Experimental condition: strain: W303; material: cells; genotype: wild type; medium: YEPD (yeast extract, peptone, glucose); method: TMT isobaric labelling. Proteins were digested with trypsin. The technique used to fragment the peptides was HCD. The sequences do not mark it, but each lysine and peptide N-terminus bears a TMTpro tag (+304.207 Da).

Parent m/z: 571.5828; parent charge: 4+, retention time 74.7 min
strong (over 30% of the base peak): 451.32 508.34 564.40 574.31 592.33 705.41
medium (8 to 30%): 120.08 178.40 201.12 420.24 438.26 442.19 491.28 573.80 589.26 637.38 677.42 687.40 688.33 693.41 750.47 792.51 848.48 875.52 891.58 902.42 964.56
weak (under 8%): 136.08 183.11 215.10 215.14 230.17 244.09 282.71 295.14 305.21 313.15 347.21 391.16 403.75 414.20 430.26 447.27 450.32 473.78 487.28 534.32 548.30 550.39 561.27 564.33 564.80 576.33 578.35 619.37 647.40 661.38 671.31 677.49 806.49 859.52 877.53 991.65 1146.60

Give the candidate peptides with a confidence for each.
DATIPTNEFVVDIIK - near certain

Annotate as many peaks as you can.
120.08 -> immonium F, 215.10 -> VD internal, 215.14 -> TI internal, 244.09 -> NE internal, 282.71 -> y2++, 295.14 -> PTN-H2O internal, 305.21 -> whole tag, 313.15 -> PTN internal, 391.16 -> NEF internal, 420.24 -> b1, 442.19 -> PTNE internal, 451.32 -> y1, 491.28 -> b2, 564.33 -> a3, 564.40 -> y2, 574.31 -> b3-H2O, 589.26 -> PTNEF internal, 592.33 -> b3, 677.42 -> a4, 677.49 -> y3, 687.40 -> b4-H2O, 688.33 -> PTNEFV internal, 705.41 -> b4, 792.51 -> y4, 891.58 -> y5, 1146.60 -> b8